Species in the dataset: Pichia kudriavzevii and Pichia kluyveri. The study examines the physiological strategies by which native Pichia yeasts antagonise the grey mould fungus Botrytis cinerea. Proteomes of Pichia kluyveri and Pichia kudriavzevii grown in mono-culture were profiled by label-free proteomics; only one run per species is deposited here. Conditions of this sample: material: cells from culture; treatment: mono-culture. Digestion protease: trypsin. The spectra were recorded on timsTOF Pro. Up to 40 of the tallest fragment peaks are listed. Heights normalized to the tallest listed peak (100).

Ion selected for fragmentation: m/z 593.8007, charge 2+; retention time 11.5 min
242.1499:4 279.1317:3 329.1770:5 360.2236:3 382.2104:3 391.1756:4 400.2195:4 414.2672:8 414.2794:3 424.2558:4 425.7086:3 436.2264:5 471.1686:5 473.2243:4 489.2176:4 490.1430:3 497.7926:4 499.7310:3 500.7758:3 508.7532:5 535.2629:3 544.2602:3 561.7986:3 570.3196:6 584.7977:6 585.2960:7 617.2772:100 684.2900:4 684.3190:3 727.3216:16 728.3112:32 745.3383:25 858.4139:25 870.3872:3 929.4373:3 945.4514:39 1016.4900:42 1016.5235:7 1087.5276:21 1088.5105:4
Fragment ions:
617.2772,y5
1016.4900,y9
945.4514,y8
728.3112,y6-NH3
745.3383,y6
858.4139,y7
1087.5276,y10
727.3216,y6-H2O
585.2960,parent-NH3 2+
570.3196,b6
584.7977,parent-H2O 2+
508.7532,y9 2+
329.1770,b4
471.1686,internal PEED
400.2195,internal ASLQ
473.2243,y8 2+
391.1756,y3
424.2558,b5-H2O
242.1499,b3
535.2629,y10-H2O 2+
544.2602,y10 2+
Peptide call: VAASLQPEEDK [very high, 99%]
PTMs: none; Molecular formula: C50H83N13O20; Calculated monoisotopic mass: 1185.5877 Da; Protein match: Uncharacterized protein (DAPK24_017530, A0AAV5R2K4); Residues whose order the peaks leave open: P7-E8, E9-K11